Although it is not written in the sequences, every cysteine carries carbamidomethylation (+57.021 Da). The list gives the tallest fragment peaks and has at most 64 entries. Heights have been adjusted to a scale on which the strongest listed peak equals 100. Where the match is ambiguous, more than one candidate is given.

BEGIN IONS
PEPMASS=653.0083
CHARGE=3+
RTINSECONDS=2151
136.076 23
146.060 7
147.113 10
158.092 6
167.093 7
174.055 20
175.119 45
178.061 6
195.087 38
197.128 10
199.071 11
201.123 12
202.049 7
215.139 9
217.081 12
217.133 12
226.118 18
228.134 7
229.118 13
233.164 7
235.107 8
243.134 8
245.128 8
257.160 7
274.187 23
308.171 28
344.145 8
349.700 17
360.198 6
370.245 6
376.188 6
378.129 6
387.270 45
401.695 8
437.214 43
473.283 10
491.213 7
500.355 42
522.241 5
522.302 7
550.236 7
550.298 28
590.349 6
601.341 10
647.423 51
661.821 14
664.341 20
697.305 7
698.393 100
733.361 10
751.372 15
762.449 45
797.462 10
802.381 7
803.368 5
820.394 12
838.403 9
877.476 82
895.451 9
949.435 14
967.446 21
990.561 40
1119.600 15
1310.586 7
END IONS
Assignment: GHIEINSSELDDFILVR
Est. probability: 0.99
Modified residues: none | Chemical formula: C86H137N23O29 | Monoisotopic mass: 1955.9953 Da | Mass error: +4.0 ppm | Intensity explained: 68% | Protein: Glutamate--tRNA ligase (gltX, B5Y7R0) | Species: Coprothermobacter proteolyticus | Observed mass: 1956.003 Da
Ion assignments: 158.092 y1-NH3, 167.093 a2, 175.119 y1, 195.087 b2, 199.071 int SE-H2O, 201.123 int LD-CO, 215.139 int IE-CO, 217.081 int SE, 228.134 int IN, 229.118 int LD, 243.134 int IE, 257.160 y2-NH3, 274.187 y2, 308.171 b3, 344.145 int LDD, 370.245 y3-NH3, 376.188 b7(2+), 378.129 int DDF, 387.270 y3, 437.214 b4, 491.213 int LDDF, 500.355 y4, 522.302 a5, 550.298 b5, 647.423 y5, 664.341 b6, 733.361 b7-H2O, 751.372 b7, 762.449 y6, 820.394 b8-H2O, 838.403 b8, 877.476 y7, 949.435 b9-H2O, 967.446 b9, 990.561 y8, 1119.600 y9, 1310.586 b12

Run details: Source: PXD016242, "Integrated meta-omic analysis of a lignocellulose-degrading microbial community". Conditions of this sample: organism: SEM1b microbial consortium (Ruminiclostridium thermocellum, Coprothermobacter proteolyticus, Methanothermobacter thermautotrophicus and others); material: cells from culture; medium: spruce cellulose medium; time: 18 h. Protein cleavage by trypsin. Tandem mass spectra were obtained on Q Exactive by means of HCD fragmentation.